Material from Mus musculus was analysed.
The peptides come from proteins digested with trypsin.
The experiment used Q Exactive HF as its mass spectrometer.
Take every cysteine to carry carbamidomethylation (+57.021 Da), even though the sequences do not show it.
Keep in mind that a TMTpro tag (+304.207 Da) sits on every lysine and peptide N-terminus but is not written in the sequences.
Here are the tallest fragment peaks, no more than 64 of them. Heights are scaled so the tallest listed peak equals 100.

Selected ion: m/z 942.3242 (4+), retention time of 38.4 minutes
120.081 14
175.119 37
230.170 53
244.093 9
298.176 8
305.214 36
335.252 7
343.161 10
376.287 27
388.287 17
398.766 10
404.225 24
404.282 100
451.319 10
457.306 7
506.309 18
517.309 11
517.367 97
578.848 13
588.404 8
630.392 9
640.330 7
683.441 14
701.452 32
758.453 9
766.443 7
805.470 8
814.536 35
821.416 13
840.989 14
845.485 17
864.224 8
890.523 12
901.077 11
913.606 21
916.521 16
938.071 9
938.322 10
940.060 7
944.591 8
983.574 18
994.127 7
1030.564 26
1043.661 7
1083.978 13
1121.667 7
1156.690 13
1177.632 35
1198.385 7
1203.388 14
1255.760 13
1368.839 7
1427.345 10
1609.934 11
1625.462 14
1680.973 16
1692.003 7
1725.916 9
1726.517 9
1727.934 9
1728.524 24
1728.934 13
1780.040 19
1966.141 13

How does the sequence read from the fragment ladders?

A precursor at m/z 942.3242 with charge 4+ means a neutral mass of 3765.268 Da.

y ladder (C-terminus first), start = water + proton (19.018):
y1 175.119: +156.101 = R
y3 404.225: +229.106 = a gap that could be Q + T
y4 517.309: +113.084 = L/I
y5 630.392: +113.083 = L/I
y6 758.453: +128.061 = Q
y7 845.485: +87.032 = S
y8 916.521: +71.036 = A
y9 1030.564: +114.043 = N
y10 1177.632: +147.068 = F
y11 1609.934: +432.302 = K(+304.21)
y12 1680.973: +71.039 = A
y13 1780.040: +99.067 = V
y15 1966.141: +186.101 = a gap that could be S + V
From the final y ion to the full peptide (MH+): 1800.13 = an unassigned stretch

Stepping through the b ions from the N-terminus, beginning from a proton (1.007):
b1 404.282: +403.275 = V with the terminal +304.21
b2 517.367: +113.085 = L/I
b4 701.452: +184.085 = a gap that could be P + S
b5 814.536: +113.084 = L/I
b6 913.606: +99.070 = V
b8 1156.690: +243.084 = a gap that could be D + Q, or E + N, or G + W
b9 1255.760: +99.070 = V
b10 1368.839: +113.079 = L/I

The complement of y 1966.141 lies 432.30 from b 1368.839: K(+304.21)

From these steps alone: VL<184.085>LV<243.084>VLK<186.101>VAKFNASQLL<229.106>R. Leu and Ile weigh the same, so both are written L.

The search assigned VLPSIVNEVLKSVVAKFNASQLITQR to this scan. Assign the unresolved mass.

PS accounts for the 184.085 gap (calc. 184.085).
NE accounts for the 243.084 gap (calc. 243.086).
SV accounts for the 186.101 gap (calc. 186.100).
TQ accounts for the 229.106 gap (calc. 229.106).
Peptide mass: 3765.270 Da (calculated).

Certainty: 0.99
Peak labels:
m/z 404.282: b1
m/z 517.367: b2
m/z 175.119: y1
m/z 305.214: whole tag
m/z 814.536: b5
m/z 1177.632: y10
m/z 701.452: b4
m/z 376.287: a1
m/z 1030.564: y9
m/z 404.225: y3
m/z 913.606: b6
m/z 1780.040: y13
m/z 983.574: y15++
m/z 845.485: y7
m/z 916.521: y8
m/z 1680.973: y12
m/z 120.081: imm(F)
m/z 840.989: y12++
m/z 683.441: b4-H2O
m/z 1156.690: b8
m/z 1966.141: y15
m/z 1255.760: b9
m/z 890.523: y13++
m/z 901.077: b11++
m/z 517.309: y4
m/z 1609.934: y11
m/z 343.161: int VNE
m/z 938.322: parent-NH3++++ isotope
m/z 1427.345: y20++
m/z 758.453: y6
m/z 244.093: int NE
m/z 630.392: y5
m/z 938.071: parent-NH3++++
m/z 805.470: y11++
m/z 944.591: b12++
m/z 298.176: int LPS
m/z 1368.839: b10
m/z 994.127: b13++
m/z 1043.661: b14++
m/z 1121.667: y25+++
m/z 640.330: int PSIVNE
m/z 940.060: y14++